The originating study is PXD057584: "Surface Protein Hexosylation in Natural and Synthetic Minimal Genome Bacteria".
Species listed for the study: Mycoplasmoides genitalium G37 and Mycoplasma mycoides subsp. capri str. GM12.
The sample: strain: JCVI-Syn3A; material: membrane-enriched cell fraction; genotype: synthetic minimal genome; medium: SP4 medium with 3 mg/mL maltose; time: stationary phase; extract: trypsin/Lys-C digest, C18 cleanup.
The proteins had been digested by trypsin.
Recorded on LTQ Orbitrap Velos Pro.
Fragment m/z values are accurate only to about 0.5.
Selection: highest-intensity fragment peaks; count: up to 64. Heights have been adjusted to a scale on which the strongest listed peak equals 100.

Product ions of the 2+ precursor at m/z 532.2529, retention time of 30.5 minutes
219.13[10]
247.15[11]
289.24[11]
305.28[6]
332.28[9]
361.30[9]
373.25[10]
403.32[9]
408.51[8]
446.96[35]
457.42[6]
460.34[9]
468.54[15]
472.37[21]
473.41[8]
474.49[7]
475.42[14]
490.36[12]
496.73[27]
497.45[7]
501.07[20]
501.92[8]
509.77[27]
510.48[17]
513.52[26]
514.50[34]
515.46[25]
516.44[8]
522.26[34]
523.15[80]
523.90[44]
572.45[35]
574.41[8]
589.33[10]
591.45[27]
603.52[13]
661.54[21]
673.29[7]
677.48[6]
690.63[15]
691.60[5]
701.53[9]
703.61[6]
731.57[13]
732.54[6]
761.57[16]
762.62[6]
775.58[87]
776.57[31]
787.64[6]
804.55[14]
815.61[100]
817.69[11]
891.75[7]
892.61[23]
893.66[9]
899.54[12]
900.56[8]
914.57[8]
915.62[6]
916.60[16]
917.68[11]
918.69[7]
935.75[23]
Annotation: 289.24 (b2), 361.30 (y3), 403.32 (b3), 457.42 (y4-H2O), 468.54 (y7++), 475.42 (y4), 523.15 (parent-H2O++), 589.33 (b4), 661.54 (y5), 703.61 (b5), 775.58 (y6), 776.57 (y6 iso1), 787.64 (b6-NH3), 804.55 (b6), 899.54 (b7-H2O), 935.75 (y7)
Putative peptide: (+57.02)-AC(+57.02)NWNTIK, probability 0.85; alternatively another sequence or form, probability 0.15
Modified residues: carbamidomethylation on the N-terminus and carbamidomethylation on C2
Elemental formula: C45H70N14O14S
Intensity explained: 31%
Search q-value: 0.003
Observed mass: 1062.491 Da
Order not shown by the fragments: I7-K8